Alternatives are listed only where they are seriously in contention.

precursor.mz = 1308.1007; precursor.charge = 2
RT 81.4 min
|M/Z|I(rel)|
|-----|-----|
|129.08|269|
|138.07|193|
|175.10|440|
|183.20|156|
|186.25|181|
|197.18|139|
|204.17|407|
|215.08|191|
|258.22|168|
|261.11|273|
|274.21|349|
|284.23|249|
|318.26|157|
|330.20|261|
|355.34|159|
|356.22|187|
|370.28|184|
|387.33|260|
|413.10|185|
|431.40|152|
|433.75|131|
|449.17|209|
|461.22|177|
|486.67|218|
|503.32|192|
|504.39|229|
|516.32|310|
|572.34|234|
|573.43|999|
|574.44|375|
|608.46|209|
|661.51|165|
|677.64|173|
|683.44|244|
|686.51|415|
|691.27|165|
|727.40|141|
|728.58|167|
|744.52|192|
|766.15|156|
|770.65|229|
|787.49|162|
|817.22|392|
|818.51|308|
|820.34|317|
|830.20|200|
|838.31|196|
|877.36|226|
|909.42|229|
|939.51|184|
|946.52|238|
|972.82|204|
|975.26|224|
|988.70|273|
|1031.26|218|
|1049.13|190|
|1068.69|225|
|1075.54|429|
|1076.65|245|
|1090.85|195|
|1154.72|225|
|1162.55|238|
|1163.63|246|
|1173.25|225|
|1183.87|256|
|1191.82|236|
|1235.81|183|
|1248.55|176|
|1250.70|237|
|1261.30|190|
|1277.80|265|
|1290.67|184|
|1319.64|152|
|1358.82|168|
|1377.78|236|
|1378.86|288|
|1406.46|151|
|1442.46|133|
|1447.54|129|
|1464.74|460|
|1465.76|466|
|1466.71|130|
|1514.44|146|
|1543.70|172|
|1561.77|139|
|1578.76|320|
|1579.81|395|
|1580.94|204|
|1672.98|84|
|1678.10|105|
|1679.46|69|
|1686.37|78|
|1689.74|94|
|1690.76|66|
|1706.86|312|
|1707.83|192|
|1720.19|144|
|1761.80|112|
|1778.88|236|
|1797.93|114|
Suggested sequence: LTSFMEEAQNSTNSEEMLGEIVR, 0.99
Mods: none; Chemical formula: C108H175N29O42S2; Error: -0.9 ppm; Explained intensity: 37%; Protein: CBP80/20-dependent translation initiation factor (Ctif, Q6PEE2); Neutral mass: 2614.187 Da; Order taken from the database: L1-T2, S3-F4, M5-E7, T12-N13, E16-M17, I21-V22
Ion assignments:
m/z 573.43: y(5)
m/z 1465.76: y(13) isotope
m/z 1464.74: y(13)
m/z 175.10: y(1)
m/z 1075.54: y(9)
m/z 686.51: y(6)
m/z 574.44: y(5) isotope
m/z 274.21: y(2) or a(3)
m/z 1578.76: y(14)
m/z 820.34: b(7)-H2O
m/z 1706.86: y(15)
m/z 516.32: y(4)
m/z 387.33: y(3)
m/z 284.23: b(3)-H2O
m/z 1076.65: y(9) isotope
m/z 946.52: y(8)
m/z 1162.55: y(10)
m/z 1377.78: y(12)
m/z 909.42: b(8)
m/z 449.17: b(4)
m/z 838.31: b(7)
m/z 1707.83: y(15) isotope
m/z 215.08: b(2)
m/z 370.28: y(3)-NH3
m/z 691.27: b(6)-H2O
m/z 1561.77: y(14)-NH3
m/z 197.18: b(2)-H2O

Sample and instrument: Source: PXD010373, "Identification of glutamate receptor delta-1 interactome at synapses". This sample is of Mus musculus origin. Protein cleavage by trypsin. The measurements used Orbitrap Fusion Lumos as the mass spectrometer and HCD for fragmentation. The fragment scans are low resolution (about ±0.5 m/z).